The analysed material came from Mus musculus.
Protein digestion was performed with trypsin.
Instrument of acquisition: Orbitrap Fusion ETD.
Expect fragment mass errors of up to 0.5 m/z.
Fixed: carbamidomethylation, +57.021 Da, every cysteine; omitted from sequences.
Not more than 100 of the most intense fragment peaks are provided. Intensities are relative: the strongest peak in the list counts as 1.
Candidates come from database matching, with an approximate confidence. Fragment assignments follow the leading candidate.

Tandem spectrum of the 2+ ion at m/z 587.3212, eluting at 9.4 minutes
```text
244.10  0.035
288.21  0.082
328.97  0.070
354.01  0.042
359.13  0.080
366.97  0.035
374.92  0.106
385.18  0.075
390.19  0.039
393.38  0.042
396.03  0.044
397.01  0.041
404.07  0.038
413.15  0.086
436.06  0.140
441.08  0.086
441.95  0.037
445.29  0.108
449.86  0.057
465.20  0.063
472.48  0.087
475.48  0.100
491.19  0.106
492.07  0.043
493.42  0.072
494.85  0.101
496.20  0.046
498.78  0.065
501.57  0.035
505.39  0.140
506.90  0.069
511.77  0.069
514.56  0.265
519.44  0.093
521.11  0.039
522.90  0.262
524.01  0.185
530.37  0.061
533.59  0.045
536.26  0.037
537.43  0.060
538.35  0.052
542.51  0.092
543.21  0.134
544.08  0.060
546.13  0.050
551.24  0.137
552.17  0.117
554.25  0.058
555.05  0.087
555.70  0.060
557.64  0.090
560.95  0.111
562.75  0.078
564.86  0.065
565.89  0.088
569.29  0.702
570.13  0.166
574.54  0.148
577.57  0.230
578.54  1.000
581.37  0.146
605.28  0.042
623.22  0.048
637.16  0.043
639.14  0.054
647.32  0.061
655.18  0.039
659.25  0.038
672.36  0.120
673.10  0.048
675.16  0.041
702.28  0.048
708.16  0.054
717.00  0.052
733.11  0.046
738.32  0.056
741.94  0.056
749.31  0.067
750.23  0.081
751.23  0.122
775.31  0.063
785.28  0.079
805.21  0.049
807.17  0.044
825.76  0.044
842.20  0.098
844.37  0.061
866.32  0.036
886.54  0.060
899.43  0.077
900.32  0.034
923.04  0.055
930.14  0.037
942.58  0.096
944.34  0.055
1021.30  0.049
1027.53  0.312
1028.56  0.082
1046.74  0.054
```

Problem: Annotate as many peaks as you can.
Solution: y4 (445.29), y11++ (522.90), b3 (244.10), b10 (899.43), b11 (1027.53), b6-H2O (496.20), precursor-H2O++ (578.54), b10 isotope (900.32), b11 isotope (1028.56)

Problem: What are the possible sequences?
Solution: EGGGRGTNLGKK [good, 95%]

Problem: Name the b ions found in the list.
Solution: b3, b10 and b11.

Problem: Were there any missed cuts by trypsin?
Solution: 2 in total, after R5 and K11.